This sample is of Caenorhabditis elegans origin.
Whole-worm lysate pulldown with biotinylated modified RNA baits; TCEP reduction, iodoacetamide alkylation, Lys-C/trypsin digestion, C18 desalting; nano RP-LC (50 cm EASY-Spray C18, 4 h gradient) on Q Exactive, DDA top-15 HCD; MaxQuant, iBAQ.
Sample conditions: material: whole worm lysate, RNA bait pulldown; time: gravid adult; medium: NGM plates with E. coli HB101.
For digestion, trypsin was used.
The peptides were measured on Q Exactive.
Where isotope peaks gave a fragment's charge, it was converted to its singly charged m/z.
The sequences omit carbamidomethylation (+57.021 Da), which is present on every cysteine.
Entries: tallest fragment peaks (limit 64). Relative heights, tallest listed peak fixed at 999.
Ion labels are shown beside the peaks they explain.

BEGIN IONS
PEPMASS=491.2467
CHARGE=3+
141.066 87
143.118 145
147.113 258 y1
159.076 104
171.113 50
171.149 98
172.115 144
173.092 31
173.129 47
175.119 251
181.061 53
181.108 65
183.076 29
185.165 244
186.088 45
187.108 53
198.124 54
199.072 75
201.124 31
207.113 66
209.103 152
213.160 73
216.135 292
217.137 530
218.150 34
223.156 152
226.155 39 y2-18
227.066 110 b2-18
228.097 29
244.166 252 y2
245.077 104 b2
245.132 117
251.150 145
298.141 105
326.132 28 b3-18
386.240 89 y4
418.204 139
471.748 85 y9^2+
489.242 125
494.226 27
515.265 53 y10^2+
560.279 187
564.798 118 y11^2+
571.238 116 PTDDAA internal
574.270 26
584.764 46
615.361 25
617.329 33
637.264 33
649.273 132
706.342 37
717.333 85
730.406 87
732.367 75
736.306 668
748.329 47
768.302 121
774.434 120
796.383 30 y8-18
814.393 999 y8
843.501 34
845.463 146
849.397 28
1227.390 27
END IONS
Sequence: EDVVSKPTDDAAPK
Estimated confidence: 0.99
Calculated monoisotopic mass: 1470.7202 Da
Mass error: -1.3 ppm
Protein match: Large ribosomal subunit protein uL22 (rpl-17, Q9BL19)
Protein positions: 156-169
Species: Caenorhabditis elegans
Order not fixed by the main ion series: E1-D2, P7-D10